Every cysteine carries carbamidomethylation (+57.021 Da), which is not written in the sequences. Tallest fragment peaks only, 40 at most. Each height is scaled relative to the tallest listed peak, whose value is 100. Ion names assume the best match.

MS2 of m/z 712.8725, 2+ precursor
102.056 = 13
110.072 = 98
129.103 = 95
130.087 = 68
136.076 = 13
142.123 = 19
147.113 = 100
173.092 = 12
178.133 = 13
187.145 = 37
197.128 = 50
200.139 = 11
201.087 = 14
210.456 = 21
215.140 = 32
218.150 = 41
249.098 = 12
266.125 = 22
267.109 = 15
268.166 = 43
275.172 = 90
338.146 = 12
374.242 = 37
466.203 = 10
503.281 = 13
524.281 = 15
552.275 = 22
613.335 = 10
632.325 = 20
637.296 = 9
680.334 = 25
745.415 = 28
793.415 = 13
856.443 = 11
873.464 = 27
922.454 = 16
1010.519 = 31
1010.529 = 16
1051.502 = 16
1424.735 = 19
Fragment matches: 147.11 (y1 +K), 218.15 (y2 +A), 275.17 (y3 +G), 374.24 (y4 +V), 503.28 (y5 +E), 632.33 (y6 +E), 745.42 (y7 +I), 873.46 (y8 +Q), 1010.53 (y9 +H), 215.14 (b2 +LT), 552.28 (b5 +AEH), 680.33 (b6 +Q), 793.42 (b7 +I), 922.45 (b8 +E), 1051.50 (b9 +E), 129.10 (y1-H2O), 130.09 (y1-NH3), 200.14 (y2-H2O), 856.44 (y8-NH3), 197.13 (b2-H2O), 268.17 (b3-H2O), 187.15 (a2), 524.28 (a5), 1424.74 (p), 173.09 (internal-TA), 201.09 (internal-AE), 249.10 (internal-EH-H2O), 266.13 (internal-HQ), 267.11 (internal-EH), 338.15 (internal-AEH), 466.20 (internal-AEHQ), 102.06 (immonium E), 110.07 (immonium H)
Peptide: LTAEHQIEEVGAK, very strong
Modified residues: none
Error: -0.2 ppm
Share of listed intensity explained: 90%
Cleavages seen: 10 of 12
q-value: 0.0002
Protein match: Ketol-acid reductoisomerase (NADP(+)) (ilvC, Q0KCU2)
Position in protein: 307-319
Residues the ladder does not order: L1-T2, A3-E4

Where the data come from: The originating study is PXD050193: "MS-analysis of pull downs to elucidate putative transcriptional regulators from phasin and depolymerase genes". Source organism: Cupriavidus necator H16. Biotinylated promoter DNA on streptavidin magnetic beads pulled down proteins from French-press lysates. Eluates were separated by SDS-PAGE, then in-gel reduced, alkylated and trypsin-digested, and desalted on C18 StageTips. Analysis used a 50 cm C18 nanoLC column on a Q Exactive HF, DDA top10 HCD. Digestion was done with trypsin. Tandem mass spectra were obtained on Q Exactive HF. These are deconvoluted peaks, so an ion of higher charge, the precursor included, can appear at its 1+ m/z.